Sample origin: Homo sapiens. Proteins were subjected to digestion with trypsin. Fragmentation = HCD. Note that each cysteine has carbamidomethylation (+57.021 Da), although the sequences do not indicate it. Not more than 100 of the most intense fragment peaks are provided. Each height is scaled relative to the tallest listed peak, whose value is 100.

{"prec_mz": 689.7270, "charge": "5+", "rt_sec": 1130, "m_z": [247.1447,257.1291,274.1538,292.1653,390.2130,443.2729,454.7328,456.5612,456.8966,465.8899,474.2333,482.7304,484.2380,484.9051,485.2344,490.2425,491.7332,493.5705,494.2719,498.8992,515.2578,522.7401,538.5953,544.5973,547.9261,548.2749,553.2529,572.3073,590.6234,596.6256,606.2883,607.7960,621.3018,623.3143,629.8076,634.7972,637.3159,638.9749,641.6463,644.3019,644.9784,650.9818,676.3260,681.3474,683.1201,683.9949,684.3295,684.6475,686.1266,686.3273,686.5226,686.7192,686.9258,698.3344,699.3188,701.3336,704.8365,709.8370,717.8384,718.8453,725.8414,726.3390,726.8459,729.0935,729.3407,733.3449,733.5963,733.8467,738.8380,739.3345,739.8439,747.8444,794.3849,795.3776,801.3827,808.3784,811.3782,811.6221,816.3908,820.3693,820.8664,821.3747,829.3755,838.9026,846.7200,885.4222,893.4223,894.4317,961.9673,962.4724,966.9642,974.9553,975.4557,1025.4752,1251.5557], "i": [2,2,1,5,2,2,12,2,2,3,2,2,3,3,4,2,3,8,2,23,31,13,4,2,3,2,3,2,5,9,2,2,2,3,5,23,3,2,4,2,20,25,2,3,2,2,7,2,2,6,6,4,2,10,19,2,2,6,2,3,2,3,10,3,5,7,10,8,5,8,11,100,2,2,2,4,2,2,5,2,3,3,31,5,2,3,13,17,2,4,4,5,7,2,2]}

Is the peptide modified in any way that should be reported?
No modifications to list.

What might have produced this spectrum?
- SVGRDEREDITHTYKYPEGSSEEREAFTR (confident, 99%)

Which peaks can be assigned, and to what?
internal YK: 292.17
y6^2: 390.21
y7^2: 454.73
b12^3: 465.89
y4: 494.27
y13^3: 498.90
b5: 515.26
b9^2: 522.74
y14^3: 553.25
b15^3: 596.63
y10^2: 606.29
y5: 623.31
b11^2: 629.81
y11^2: 634.80
b6: 644.30
b16^3: 650.98
y17^3: 683.99
precursor-18^5: 686.13
precursor-17^5: 686.33
precursor-17^5 M+1: 686.52
precursor-17^5 M+2: 686.72
precursor-17^5 M+3: 686.93
b12^2: 698.33
y12^2: 699.32
y13-18^2: 738.84
y13-17^2: 739.33
y13^2: 747.84
y14-18^2: 820.37
y14-17^2: 820.87
y14-17^2 M+1: 821.37
y14^2: 829.38
y15^2: 893.42
b15^2: 894.43
b16-18^2: 966.96
y16^2: 974.96
y16^2 M+1: 975.46
y17^2: 1025.48
y11-17: 1251.56